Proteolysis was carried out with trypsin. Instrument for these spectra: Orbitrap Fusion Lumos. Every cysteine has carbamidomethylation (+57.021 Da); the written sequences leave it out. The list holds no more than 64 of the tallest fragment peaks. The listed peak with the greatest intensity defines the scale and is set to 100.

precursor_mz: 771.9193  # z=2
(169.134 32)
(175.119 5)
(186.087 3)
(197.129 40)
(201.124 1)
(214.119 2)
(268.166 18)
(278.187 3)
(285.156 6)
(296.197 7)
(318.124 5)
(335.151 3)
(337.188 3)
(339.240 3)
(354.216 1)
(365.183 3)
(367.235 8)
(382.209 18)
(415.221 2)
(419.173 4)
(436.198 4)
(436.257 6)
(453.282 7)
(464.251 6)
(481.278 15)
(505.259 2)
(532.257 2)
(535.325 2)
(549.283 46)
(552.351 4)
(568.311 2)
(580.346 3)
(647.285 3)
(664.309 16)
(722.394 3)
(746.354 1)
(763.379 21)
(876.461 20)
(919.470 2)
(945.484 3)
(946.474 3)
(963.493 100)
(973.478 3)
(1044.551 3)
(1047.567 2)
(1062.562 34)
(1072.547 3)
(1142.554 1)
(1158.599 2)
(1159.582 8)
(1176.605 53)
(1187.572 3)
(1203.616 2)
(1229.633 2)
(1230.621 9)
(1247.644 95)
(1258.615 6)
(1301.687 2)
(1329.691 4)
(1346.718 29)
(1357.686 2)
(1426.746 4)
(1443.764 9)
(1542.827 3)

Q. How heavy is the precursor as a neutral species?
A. Multiplying (m/z − 1.00728) by 2 gives a neutral mass of 1541.824 Da.

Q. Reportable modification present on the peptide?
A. Negative.

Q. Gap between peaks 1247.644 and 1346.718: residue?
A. The step is 99.074; valine (V) has residue mass 99.068 and matches it.

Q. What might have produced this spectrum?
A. VPVANVSLVDLTCR [0.99]

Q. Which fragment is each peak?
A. 169.134 (a2); 175.119 (y1); 186.087 (internal-AN); 197.129 (b2); 201.124 (internal-SL); 214.119 (internal-NV); 268.166 (internal-PVA); 278.187 (b3-H2O); 285.156 (internal-VAN); 296.197 (b3); 318.124 (y2-NH3); 335.151 (y2); 339.240 (a4); 367.235 (b4); 382.209 (internal-PVAN); 415.221 (internal-SLVD); 419.173 (y3-NH3); 436.198 (y3); 453.282 (a5); 464.251 (b5-NH3); 481.278 (b5); 532.257 (y4-NH3); 549.283 (y4); 552.351 (a6); 568.311 (internal-PVANVS); 580.346 (b6); 647.285 (y5-NH3); 664.309 (y5); 746.354 (y6-NH3); 763.379 (y6); 876.461 (y7); 945.484 (y8-H2O); 946.474 (y8-NH3); 963.493 (y8); 1044.551 (y9-H2O); 1062.562 (y9); 1158.599 (y10-H2O); 1159.582 (y10-NH3); 1176.605 (y10); 1229.633 (y11-H2O); 1230.621 (y11-NH3); 1247.644 (y11); 1329.691 (y12-NH3); 1346.718 (y12); 1426.746 (y13-NH3); 1443.764 (y13); 1542.827 (precursor)

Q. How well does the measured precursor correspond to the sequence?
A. Calculation gives m/z 771.9191, hence an error of +0.3 ppm.